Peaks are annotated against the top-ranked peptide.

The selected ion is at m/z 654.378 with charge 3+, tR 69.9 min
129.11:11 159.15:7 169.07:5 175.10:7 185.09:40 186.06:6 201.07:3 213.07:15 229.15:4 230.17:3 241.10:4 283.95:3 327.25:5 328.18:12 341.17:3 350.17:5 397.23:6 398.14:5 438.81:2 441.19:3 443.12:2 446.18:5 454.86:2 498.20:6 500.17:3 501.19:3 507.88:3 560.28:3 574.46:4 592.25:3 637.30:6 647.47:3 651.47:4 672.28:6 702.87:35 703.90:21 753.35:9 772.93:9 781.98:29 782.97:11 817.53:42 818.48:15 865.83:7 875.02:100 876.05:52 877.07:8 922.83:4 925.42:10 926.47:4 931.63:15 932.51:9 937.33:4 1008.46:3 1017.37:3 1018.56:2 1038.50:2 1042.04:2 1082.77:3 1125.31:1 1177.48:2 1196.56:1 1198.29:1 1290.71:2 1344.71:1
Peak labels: 175.10 (y1); 185.09 (a2); 213.07 (b2); 446.18 (y4); 672.28 (y6); 702.87 (y13^2); 753.35 (y14^2); 772.93 (y15-18^2); 781.98 (y15^2); 817.53 (y16^2); 875.02 (y17^2); 925.42 (y9); 926.47 (y9 M+1); 931.63 (y18^2); 1038.50 (y10); 1290.71 (y12-17)
Top hit: VLDAGTPIRIPVGPETLGR [confident, 99%]
Mods: none
Elemental formula: C87H149N25O26
Bonds covered: 11 of 18
Observed mass: 1960.112 Da
Order not shown by the fragments: P7-R9, P11-G13, P14-E15, T16-G18

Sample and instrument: Sample organism: Xenopus laevis. Recorded for this sample: material: egg extract; extract: biotinylated H3.3 N-terminal tail peptide pull-down, streptavidin beads. Digestion was done with trypsin. Acquisition details: instrument Orbitrap Fusion, fragmentation HCD. MS2 resolution: low (0.5 m/z tolerance).